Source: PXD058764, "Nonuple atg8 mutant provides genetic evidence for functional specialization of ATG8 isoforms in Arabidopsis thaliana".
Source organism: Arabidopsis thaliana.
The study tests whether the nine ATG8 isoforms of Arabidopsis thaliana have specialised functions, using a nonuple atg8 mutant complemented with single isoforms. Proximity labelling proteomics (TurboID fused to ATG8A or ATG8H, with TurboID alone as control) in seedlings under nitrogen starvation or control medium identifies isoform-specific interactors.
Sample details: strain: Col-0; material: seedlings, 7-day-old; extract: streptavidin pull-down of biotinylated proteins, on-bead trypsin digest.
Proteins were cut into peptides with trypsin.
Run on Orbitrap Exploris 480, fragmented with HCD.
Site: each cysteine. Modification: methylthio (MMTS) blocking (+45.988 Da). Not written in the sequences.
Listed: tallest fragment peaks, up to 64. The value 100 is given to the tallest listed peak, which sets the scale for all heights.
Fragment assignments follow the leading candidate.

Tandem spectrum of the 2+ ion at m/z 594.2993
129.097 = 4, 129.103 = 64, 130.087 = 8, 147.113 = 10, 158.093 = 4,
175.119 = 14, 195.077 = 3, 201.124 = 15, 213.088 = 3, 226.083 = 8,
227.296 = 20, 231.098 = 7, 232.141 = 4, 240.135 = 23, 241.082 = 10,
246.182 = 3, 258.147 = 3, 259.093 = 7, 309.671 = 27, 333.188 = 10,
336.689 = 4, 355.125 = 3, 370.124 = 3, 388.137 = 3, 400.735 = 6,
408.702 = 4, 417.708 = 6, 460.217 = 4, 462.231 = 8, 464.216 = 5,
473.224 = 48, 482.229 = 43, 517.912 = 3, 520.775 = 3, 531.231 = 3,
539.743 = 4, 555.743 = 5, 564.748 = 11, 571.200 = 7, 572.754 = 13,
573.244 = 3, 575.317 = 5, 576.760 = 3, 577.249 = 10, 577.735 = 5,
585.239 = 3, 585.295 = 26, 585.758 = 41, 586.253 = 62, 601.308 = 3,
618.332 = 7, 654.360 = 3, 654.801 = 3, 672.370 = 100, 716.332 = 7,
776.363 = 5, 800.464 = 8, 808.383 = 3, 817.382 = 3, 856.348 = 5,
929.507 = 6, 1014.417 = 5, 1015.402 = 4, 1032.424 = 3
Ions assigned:
y1 +R: 175.119
y5: 575.317
y6 +P: 672.370
y6^2: 336.689
y7 +K: 800.464
y7^2: 400.735
y8 +E: 929.507
b2 +EE: 259.093
b3 +E: 388.137
y1-NH3: 158.093
y6-H2O: 654.360
y9-H2O^2: 520.775
b2-H2O: 241.082
b3-H2O: 370.124
a2: 231.098
parent-H2O^2: 585.295
Peptide matches: {"EEEKPSLAER": "99%"}
Modifications: none; Molecular formula: C49H82N14O20; Calculated monoisotopic mass: 1186.5830 Da; Precursor mass error: +0.9 ppm; Bond coverage: 5 of 9; Observed mass: 1186.584 Da; Residues whose order the peaks leave open: S6-E9